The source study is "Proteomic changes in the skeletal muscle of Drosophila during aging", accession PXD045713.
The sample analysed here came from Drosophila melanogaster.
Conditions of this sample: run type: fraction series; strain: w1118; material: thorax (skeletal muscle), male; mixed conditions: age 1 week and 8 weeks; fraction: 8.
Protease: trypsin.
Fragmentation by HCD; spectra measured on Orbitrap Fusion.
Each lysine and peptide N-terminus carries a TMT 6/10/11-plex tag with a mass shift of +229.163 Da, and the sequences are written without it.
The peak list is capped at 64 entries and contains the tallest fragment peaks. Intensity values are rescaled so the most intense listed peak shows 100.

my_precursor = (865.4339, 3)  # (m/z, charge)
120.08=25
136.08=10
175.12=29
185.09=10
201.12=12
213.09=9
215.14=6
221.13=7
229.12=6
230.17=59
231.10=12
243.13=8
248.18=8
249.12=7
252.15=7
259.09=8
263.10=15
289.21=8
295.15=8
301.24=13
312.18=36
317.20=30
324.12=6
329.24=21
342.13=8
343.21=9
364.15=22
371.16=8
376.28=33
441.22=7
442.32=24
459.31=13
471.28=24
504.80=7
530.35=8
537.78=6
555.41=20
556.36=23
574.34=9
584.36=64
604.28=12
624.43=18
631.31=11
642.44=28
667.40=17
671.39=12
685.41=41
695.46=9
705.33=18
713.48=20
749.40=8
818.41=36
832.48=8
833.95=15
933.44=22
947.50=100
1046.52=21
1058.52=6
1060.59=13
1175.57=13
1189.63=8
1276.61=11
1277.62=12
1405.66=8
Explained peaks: 120.08 [imm F], 136.08 [imm Y], 175.12 [y1], 201.12 [DI-CO internal], 213.09 [ET-H2O internal], 215.14 [IT internal], 221.13 [TF-CO internal], 229.12 [DI internal], 230.17 [whole tag], 231.10 [ET internal], 243.13 [IE internal], 249.12 [TF internal], 259.09 [EE internal], 263.10 [FD internal], 289.21 [a1], 295.15 [y2-NH3], 312.18 [y2], 317.20 [b1], 364.15 [TFD internal], 441.22 [y3], 471.28 [b3], 556.36 [a4], 584.36 [b4], 604.28 [y4], 631.31 [PGITFD internal], 667.40 [b5-H2O], 685.41 [b5], 705.33 [y5], 818.41 [y6], 832.48 [b6], 933.44 [y7], 947.50 [b7], 1046.52 [y8], 1060.59 [b8], 1175.57 [y9], 1189.63 [b9], 1276.61 [y10], 1277.62 [y10+i], 1405.66 [y11]
Possible sequences:
1. SPGITFDIEETELDLTYEHR - very strong, 99%
Modifications: only the fixed ones
Molecular formula: C112[13C]4H177N26[15N]O40
Monoisotopic mass: 2593.2751 Da
Mass error: +1.8 ppm
Intensity explained: 71%
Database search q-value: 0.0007
Organism: Drosophila melanogaster
Neutral mass: 2593.280 Da